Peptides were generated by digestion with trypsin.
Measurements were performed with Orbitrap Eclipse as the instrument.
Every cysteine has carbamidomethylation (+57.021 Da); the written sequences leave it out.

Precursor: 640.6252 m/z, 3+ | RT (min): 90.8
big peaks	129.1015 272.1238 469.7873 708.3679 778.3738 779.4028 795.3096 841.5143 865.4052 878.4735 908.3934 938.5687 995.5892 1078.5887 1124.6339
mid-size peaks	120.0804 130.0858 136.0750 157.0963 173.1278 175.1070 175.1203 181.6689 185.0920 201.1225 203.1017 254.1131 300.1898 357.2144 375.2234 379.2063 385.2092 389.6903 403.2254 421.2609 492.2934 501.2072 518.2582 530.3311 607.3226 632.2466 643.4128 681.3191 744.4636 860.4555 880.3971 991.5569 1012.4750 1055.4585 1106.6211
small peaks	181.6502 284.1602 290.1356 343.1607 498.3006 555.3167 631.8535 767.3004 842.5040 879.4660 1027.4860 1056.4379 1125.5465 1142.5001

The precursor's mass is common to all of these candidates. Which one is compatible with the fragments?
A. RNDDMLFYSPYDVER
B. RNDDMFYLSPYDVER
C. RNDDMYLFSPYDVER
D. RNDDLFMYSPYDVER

It's C: RNDDMYLFSPYDVER. How many b and y ions match? 11 for A, 11 for B, 15 for C and 10 for D.

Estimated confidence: confident
Fragment assignments:
immonium F: 120.0804
immonium Y: 136.0750
y1: 175.1203
y6++: 389.6903
y3: 403.2254
b4: 501.2072
y4: 518.2582
b5: 632.2466
y5: 681.3191
y6: 778.3738
b6: 795.3096
y7: 865.4052
a7: 880.3971
b7: 908.3934
y8: 1012.4750
b8: 1055.4585
y9: 1125.5465
b9: 1142.5001
Likely co-fragmented peptide: TTSIVATDLFGR [z=2] - b2 203.1017, b3 290.1356, y3 379.2063, y4 492.2934, y5 607.3226, y6 708.3679, y7 779.4028, y8 878.4735, y9 991.5569, y10 1078.5887